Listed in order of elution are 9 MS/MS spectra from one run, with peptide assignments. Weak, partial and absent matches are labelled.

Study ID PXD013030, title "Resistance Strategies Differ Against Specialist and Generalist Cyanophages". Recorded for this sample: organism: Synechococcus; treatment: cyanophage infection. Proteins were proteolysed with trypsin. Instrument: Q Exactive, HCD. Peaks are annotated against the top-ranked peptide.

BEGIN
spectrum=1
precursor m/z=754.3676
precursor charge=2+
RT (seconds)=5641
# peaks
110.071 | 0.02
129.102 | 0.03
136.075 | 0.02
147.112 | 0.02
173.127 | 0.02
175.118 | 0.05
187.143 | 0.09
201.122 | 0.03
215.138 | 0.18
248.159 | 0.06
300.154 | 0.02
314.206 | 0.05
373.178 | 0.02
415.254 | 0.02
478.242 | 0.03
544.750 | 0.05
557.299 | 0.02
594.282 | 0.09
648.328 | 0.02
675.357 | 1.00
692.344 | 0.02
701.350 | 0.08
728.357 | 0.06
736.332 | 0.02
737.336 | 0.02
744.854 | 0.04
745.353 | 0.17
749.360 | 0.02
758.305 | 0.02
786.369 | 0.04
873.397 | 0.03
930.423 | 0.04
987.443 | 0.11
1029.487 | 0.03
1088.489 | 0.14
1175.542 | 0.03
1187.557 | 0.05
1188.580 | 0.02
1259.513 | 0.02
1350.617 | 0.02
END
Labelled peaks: 175.118 y1+ | 201.122 a2+ | 300.154 b3+ | 478.242 y4+ | 744.854 p-H2O++ | 745.353 p-H2O++ iso1
Assignment: VEAVSDEEAVTMAR with an M+1 precursor (40%) or QMLC(+57.02)VRC(+57.02)RAWK (5%)
The fragments do not clearly separate these candidates.

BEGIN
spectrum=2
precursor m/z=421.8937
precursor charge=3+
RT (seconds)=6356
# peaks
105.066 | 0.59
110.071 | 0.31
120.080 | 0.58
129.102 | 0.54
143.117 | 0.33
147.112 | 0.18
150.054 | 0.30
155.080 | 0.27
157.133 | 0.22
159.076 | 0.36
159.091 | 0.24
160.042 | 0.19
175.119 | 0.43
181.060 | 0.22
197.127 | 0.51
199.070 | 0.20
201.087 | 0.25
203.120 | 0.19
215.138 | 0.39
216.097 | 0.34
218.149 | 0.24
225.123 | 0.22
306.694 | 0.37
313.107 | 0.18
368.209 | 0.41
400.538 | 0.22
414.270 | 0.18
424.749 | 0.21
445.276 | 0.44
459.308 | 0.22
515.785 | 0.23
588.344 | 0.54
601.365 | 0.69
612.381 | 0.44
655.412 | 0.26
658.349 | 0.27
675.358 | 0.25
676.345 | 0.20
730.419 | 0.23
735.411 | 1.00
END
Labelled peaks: 120.080 F immonium | 175.119 y1+ | 199.070 b2-NH3+ | 216.097 b2+ | 368.209 y5++ | 424.749 y6++ | 515.785 y8-H2O++ | 588.344 y4+ | 735.411 y5+
Assignment: SQEAIFEK(+57.02)VR (70%)

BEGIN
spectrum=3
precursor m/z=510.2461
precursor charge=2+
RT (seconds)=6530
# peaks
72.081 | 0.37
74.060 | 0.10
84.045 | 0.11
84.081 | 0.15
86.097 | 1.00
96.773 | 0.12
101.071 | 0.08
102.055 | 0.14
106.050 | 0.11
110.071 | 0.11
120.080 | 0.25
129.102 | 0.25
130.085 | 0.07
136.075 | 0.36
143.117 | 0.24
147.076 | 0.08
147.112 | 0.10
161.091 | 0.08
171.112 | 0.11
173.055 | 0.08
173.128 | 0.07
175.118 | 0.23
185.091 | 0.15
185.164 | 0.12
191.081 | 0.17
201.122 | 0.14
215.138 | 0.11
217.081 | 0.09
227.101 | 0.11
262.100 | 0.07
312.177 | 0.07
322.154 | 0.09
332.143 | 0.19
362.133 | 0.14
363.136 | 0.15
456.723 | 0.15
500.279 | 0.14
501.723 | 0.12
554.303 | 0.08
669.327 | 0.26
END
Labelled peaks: 84.045 E-H2O immonium | 86.097 L/I immonium | 102.055 E immonium | 110.071 H immonium | 136.075 Y immonium | 175.118 y1+ | 312.177 y2+ | 322.154 a2+ | 332.143 b2-H2O+ | 554.303 y4+ | 669.327 y5+
Assignment: YWDIEHR with an M+1 precursor (90%)

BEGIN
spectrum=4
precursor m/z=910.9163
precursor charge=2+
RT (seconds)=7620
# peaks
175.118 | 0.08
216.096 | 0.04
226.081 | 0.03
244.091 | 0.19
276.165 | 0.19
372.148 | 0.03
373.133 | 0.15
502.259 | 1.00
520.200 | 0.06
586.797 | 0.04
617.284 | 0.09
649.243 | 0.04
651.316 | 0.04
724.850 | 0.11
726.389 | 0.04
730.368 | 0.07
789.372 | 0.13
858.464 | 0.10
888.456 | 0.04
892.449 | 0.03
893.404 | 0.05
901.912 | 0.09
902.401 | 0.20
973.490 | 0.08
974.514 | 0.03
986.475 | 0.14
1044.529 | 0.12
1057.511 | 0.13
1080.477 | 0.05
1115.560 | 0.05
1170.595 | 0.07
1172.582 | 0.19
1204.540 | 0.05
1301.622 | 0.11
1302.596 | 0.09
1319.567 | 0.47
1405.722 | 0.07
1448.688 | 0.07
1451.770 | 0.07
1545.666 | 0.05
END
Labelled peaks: none
Assignment: unidentified

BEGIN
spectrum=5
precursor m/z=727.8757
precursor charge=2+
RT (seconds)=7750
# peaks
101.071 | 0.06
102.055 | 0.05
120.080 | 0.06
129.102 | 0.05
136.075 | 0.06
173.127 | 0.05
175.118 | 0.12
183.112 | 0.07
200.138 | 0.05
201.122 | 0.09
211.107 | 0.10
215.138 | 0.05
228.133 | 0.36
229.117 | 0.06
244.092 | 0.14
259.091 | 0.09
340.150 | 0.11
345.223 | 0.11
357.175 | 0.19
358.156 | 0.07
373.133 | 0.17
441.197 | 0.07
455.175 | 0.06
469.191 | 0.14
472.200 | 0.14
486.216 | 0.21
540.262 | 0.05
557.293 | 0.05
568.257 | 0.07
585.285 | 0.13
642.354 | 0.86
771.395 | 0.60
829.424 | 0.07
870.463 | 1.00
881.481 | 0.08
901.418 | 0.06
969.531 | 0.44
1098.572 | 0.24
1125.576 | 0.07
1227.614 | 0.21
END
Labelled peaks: none
Assignment: not identified

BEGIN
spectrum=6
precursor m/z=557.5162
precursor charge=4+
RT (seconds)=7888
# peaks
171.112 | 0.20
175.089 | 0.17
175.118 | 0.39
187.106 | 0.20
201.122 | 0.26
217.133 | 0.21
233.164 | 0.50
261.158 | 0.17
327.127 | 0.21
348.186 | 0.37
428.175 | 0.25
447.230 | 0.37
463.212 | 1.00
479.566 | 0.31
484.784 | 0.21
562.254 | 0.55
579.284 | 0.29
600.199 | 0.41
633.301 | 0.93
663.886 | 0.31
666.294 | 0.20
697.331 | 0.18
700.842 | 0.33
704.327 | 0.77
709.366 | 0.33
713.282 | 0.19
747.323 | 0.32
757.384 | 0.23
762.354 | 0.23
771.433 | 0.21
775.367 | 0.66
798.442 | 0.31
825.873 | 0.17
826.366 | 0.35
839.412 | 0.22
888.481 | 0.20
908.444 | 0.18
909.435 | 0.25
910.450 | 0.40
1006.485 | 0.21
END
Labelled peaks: 187.106 y2-NH3+ | 348.186 y4+ | 463.212 y5+ | 600.199 b5+ | 700.842 y13++ | 713.282 b6+ | 757.384 y14++ | 762.354 y8+ | 825.873 b14++ | 826.366 b7+ | 909.435 y9+ | 1006.485 y10+
Assignment: HGMNC(+57.02)LLHEKPFEGIN(+0.98)GSGK with an M+1 precursor (90%)

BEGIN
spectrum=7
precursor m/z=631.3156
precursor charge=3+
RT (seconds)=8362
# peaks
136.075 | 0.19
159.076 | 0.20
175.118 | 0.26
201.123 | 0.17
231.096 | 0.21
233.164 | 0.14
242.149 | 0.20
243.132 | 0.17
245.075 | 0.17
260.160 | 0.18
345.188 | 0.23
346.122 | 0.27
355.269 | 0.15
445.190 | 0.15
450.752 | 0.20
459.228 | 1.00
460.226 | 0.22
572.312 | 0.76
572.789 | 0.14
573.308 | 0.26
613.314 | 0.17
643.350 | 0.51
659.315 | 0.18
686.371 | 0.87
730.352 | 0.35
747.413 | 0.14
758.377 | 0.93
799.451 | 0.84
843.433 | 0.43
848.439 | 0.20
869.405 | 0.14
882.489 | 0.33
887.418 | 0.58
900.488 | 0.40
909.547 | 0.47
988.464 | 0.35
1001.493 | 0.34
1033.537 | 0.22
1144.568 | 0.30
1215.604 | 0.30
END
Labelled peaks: none
Assignment: no reliable match

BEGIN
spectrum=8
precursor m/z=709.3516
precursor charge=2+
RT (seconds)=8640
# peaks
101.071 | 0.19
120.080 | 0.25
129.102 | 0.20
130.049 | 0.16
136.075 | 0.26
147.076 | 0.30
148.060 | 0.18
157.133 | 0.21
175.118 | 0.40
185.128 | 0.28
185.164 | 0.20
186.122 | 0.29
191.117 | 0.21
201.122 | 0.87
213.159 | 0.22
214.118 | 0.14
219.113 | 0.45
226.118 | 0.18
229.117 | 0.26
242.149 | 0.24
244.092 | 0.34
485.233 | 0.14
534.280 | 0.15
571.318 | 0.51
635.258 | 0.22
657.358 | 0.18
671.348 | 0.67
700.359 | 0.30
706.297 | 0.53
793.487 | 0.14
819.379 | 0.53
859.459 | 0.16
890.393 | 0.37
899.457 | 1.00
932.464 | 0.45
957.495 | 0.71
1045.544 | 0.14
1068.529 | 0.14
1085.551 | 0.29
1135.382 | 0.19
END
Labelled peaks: 101.071 a2+ | 175.118 y1+ | 244.092 b3+ | 485.233 b5+ | 635.258 y5+ | 706.297 y6+ | 819.379 y7+ | 932.464 y8+ | 1045.544 y9+
Assignment: GADQLLLATDEDR with an M+1 precursor (99%)

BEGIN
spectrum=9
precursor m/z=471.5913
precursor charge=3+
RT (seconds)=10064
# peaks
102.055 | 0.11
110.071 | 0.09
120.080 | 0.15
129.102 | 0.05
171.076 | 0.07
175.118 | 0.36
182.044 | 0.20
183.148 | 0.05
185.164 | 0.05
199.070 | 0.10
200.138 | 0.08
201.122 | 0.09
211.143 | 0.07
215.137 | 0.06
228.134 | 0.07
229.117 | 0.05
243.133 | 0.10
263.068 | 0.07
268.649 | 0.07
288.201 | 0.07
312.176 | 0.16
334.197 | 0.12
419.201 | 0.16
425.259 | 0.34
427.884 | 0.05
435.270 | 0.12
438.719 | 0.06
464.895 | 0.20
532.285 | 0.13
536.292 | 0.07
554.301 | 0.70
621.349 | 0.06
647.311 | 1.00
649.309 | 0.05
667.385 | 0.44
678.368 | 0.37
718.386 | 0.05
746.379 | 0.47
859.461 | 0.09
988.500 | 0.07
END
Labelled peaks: none
Assignment: unidentified